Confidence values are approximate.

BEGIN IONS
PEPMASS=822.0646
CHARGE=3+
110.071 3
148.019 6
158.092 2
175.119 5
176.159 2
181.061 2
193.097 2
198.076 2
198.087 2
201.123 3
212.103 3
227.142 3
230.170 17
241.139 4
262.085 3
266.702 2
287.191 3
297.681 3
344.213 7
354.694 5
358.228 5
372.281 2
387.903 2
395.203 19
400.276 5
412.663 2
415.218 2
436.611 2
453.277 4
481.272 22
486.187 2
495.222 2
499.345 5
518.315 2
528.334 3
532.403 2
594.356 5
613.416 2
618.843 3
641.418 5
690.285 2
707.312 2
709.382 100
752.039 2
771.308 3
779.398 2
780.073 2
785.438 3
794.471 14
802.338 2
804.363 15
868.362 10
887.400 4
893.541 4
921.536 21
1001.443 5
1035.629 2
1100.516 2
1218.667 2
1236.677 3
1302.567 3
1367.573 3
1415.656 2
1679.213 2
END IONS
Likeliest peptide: (tmt)-NHIDIVLSDVNM(ox)PNM(ox)DGYR
ID confidence: 0.99
Mods: a TMT 6/10/11-plex tag on the N-terminus, oxidation on M12 and oxidation on M15 | Formula: C101[13C]4H167N28[15N]O35S2 | Precursor error: -0.2 ppm | Explained intensity: 69% | Residues whose order the peaks leave open: I5-V6, L7-D9, V10-M12, N14-D16, G17-Y18
Peak assignments:
110.071  immonium H
158.092  y_1-NH3
175.119  y_1
201.123  internal LS
212.103  internal PN
230.170  tag ion
241.139  b_2++
262.085  internal NM(ox)
297.681  b_3++
344.213  b_1
395.203  y_3
415.218  internal VLSD
453.277  a_2
481.272  b_2
594.356  b_3
618.843  b_9++
707.312  y_6-CH4SO
709.382  b_4
771.308  y_6
804.363  y_7-CH4SO
868.362  y_7
893.541  a_6
921.536  b_6
1218.667  b_9-H2O
1236.677  b_9

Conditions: Protease: trypsin. The mass spectrometer was Orbitrap Fusion Lumos.